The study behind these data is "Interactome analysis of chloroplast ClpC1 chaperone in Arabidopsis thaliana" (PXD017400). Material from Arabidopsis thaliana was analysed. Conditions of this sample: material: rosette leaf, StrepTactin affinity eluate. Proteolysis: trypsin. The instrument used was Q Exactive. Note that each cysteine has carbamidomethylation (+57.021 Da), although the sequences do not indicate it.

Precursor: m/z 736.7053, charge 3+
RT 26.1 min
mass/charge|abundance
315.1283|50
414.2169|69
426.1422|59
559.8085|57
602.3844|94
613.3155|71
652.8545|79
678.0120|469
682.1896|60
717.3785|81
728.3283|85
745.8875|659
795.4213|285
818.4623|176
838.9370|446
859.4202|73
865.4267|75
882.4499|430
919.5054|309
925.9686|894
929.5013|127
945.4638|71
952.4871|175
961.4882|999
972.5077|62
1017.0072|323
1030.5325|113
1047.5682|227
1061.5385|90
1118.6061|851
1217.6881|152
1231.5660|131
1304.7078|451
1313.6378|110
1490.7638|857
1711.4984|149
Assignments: y5 = 602.3844; y7 = 818.4623; y8 = 919.5054; y9 = 1047.5682; y10 = 1118.6061; y10(2+) = 559.8085; y11 = 1217.6881; y12 = 1304.7078; y12(2+) = 652.8545; y13(2+) = 717.3785; y14 = 1490.7638; y14(2+) = 745.8875; y15(2+) = 795.4213; y16(2+) = 838.9370; y17(2+) = 882.4499; y18(2+) = 925.9686; y19(2+) = 961.4882; y9-NH3 = 1030.5325; y19-H2O(2+) = 952.4871; y20-NH3(2+) = 1017.0072
Hits:
1. SAQASSSVGESVAQTSEKDVLK	99%
Modifications: none; Chemical formula: C90H154N26O38; Monoisotopic mass: 2207.0917 Da; Mass error: +1.1 ppm; Matched intensity: 81%; Cleavages seen: 14 of 21; Source protein: Fe-S cluster assembly factor HCF101, chloroplastic (HCF101, Q6STH5); Organism: Arabidopsis thaliana; Neutral mass: 2207.094 Da; Peptide ends: one end was not made by the enzyme; Order not fixed by the main ion series: S1-Q3, S16-E17, K18-K22